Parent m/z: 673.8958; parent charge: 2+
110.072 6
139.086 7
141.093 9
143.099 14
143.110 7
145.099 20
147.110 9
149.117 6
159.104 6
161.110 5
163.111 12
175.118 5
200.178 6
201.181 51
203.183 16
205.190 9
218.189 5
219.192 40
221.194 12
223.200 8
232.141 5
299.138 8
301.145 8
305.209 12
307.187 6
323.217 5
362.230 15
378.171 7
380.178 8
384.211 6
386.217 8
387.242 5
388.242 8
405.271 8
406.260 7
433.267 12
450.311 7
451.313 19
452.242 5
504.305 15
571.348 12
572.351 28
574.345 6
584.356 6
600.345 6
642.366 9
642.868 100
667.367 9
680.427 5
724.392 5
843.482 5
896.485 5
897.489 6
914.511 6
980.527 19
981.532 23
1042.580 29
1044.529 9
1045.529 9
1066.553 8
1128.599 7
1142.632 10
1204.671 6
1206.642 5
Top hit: (+304.21)-GAAYGTAK(+304.21)
Assignment confidence: 0.80
Other contenders: another sequence or form, 0.20
Measured neutral mass: 1345.777 Da
Fragment annotation: [(451.313, "y1"), (362.230, "b1"), (504.305, "b3"), (433.267, "b2"), (305.209, "tag ion"), (667.367, "b4"), (405.271, "a2"), (897.489, "y6-NH3"), (914.511, "y6"), (843.482, "y5"), (680.427, "y4"), (724.392, "b5"), (896.485, "b7")]

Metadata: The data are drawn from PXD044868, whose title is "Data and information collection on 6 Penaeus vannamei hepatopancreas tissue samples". Sample source (organism): Penaeus vannamei. Enzyme used for proteolysis: trypsin. Measurements were performed with Q Exactive HF as the instrument.